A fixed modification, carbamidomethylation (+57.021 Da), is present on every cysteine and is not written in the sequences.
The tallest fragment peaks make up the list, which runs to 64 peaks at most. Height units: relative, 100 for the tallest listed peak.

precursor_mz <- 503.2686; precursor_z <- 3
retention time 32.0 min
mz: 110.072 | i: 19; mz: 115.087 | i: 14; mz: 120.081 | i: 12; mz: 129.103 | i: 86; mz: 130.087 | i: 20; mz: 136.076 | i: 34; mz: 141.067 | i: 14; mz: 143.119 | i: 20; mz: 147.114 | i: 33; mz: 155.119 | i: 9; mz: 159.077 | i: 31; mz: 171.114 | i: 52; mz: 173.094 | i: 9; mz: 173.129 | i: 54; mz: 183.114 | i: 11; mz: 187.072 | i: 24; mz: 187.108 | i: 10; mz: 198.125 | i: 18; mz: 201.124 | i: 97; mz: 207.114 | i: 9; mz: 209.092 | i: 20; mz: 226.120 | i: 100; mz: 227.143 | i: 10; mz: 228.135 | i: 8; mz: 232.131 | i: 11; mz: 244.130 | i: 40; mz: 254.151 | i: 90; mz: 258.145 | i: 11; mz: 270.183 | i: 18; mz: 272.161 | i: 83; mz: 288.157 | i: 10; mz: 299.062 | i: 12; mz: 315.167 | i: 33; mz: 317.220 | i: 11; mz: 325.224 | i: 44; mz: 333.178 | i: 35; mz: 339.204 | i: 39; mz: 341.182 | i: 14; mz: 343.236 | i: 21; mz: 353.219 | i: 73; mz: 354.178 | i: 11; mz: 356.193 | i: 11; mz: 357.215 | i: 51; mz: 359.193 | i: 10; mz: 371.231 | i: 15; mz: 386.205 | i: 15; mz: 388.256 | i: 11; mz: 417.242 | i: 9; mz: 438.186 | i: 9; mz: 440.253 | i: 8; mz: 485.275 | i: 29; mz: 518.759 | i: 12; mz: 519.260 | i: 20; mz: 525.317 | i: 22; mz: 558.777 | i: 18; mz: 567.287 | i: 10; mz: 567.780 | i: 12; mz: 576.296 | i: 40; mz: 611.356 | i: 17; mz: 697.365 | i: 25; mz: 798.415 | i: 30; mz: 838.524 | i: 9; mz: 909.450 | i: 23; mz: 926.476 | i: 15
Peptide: DKLPQQTGDHAGIK
Match probability: 99%
Calculated monoisotopic mass: 1506.7791 Da; Precursor error: +3.3 ppm; Backbone bonds with an ion: 9 of 13; Protein: Stimulator of interferon genes protein (STING1, Q86WV6); Position in protein: 223-236; Taxon: Homo sapiens; Specificity: one end was not made by the enzyme; Order taken from the database: D1-K2, P4-Q5, G8-D9, G12-I13
Marked peaks: 226.12 (b2-H2O); 129.10 (y1-H2O); 357.22 (b3); 244.13 (b2); 576.30 (y11++); 339.20 (b3-H2O); 147.11 (y1); 798.42 (y8); 697.37 (y7); 909.45 (y9-NH3); 525.32 (y5); 130.09 (y1-NH3); 519.26 (y10-NH3++); 110.07 (H immonium); 371.23 (y4-NH3); 926.48 (y9); 567.78 (y11-NH3++); 518.76 (y10-H2O++); 388.26 (y4); 317.22 (y3); 354.18 (internal-PQQ); 567.29 (y11-H2O++)

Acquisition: organism=Homo sapiens. Cleavage enzyme: trypsin. Fragmentation by HCD; spectra measured on Q Exactive.